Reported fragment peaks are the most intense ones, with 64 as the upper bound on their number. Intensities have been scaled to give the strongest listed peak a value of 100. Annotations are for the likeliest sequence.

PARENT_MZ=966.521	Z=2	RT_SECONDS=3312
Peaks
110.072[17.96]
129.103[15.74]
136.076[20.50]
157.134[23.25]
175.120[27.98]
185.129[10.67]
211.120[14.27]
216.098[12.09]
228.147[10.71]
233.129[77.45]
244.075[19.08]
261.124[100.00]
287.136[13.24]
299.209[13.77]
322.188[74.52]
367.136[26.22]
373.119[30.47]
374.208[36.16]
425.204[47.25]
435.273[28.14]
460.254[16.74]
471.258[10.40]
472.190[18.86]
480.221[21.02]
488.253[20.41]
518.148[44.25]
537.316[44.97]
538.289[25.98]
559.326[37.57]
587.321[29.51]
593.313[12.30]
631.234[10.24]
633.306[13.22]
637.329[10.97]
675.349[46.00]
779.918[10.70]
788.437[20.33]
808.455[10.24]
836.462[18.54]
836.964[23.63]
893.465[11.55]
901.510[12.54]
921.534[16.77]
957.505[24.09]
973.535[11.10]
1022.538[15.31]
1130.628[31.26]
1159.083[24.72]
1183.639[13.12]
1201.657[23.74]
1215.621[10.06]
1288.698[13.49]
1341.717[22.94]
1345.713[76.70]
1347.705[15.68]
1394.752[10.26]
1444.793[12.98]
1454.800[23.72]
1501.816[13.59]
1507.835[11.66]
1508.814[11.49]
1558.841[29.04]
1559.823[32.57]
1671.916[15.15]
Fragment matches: b_2+ 261.124, a_2+ 233.129, y_13+ 1345.713, y_3+ 425.204, y_5+ 675.349, a_6+ 559.326, b_3+ 374.208, y_10+ 1130.628, b_6+ 587.321, y_16+ 1558.841, int. ALLH 435.273, y_4+ 538.289, precursor-H2O++ 957.505, y_11+ 1201.657, y_17++ 13C 836.964, int. AL-CO 157.134, immonium Y 136.076, b_5+ 488.253, y_6+ 788.437, y_17++ 836.462, immonium H 110.072, a_5+ 460.254, y_1-H2O+ 129.103, y_17+ 1671.916, y_15+ 1501.816, y_12+ 1288.698, y_11-H2O+ 1183.639, y_14+ 1444.793, y_7+ 901.510, int. GSA 216.098, b_16+ 1507.835, b_18++ 893.465, y_16++ 779.918, int. AL 185.129, b_15+ 1394.752
Top candidate: PYLGGVGSAGTALLHIYDK
Estimated confidence: very strong, 99%
PTMs: none | Molecular formula: C89H138N22O26 | Bonds covered: 14 of 18 | Protein: von Willebrand factor A domain-containing protein 2 (VWA2, Q5GFL6) | Position in protein: 602-620 | Organism: Homo sapiens | Neutral mass: 1931.027 Da | Order not shown by the fragments: P1-Y2, G10-A12, Y17-D18

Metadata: The analysed material came from Homo sapiens. Fragmentation | HCD.